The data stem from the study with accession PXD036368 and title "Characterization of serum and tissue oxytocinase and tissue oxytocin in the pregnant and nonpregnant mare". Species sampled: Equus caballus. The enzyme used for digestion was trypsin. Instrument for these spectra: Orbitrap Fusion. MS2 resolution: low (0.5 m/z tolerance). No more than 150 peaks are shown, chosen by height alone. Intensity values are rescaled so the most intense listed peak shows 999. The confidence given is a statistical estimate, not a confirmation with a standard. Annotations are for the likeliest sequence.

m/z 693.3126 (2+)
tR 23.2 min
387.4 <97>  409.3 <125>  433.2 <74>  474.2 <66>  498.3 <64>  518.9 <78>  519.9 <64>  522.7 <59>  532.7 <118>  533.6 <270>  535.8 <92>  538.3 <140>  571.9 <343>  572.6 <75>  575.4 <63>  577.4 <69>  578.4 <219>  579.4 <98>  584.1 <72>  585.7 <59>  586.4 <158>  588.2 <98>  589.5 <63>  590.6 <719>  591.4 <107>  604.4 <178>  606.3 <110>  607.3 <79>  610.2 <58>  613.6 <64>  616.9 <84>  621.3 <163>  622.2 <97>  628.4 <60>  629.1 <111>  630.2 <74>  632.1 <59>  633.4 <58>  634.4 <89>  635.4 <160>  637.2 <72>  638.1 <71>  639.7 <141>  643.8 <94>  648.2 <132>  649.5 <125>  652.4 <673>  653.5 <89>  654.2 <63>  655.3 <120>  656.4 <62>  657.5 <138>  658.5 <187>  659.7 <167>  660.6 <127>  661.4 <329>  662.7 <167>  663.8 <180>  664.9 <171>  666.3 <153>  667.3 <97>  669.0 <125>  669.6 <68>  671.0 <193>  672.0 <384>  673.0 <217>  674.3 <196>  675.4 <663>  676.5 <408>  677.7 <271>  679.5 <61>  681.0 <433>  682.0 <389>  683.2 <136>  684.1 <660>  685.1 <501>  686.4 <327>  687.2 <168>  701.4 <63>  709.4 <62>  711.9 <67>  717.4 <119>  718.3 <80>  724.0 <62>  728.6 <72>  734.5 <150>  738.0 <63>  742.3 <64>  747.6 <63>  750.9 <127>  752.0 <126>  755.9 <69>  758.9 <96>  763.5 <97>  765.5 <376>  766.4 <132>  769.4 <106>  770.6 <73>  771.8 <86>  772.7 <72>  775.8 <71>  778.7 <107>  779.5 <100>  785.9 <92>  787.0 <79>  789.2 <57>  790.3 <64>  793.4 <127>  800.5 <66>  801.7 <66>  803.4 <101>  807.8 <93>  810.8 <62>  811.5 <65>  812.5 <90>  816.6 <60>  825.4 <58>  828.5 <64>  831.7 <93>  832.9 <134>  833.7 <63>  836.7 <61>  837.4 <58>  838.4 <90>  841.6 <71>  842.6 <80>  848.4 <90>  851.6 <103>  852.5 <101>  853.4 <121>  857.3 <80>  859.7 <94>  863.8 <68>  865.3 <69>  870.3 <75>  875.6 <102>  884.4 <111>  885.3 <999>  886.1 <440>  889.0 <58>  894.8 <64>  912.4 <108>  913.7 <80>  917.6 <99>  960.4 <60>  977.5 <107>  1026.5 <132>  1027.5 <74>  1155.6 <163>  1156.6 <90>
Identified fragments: 409.3 y3 +SM[+15.9949]R; 538.3 y4 +E; 652.4 y5 +N; 765.5 y6 +I; 912.4 y7 +F; 1026.5 y8 +N; 1155.6 y9 +E; 474.2 b4; 621.3 b5 +F; 734.5 b6 +I; 848.4 b7 +N; 977.5 b8 +E; 717.4 b6-NH3; 960.4 b8-NH3; 684.1 precursor-H2O++; 653.5 y5 isotope; 766.4 y6 isotope; 1027.5 y8 isotope; 1156.6 y9 isotope
Match: VMENFINESM[+15.9949]R
Certainty: 99%
Modifications: oxidation on M10; Elemental formula: C57H92N16O20S2; Theoretical neutral mass: 1384.6115 Da; Mass error: -0.6 ppm; Matched intensity: 17%; Backbone bonds with an ion: 7 of 10; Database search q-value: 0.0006; Species: Equus caballus; Observed mass: 1384.611 Da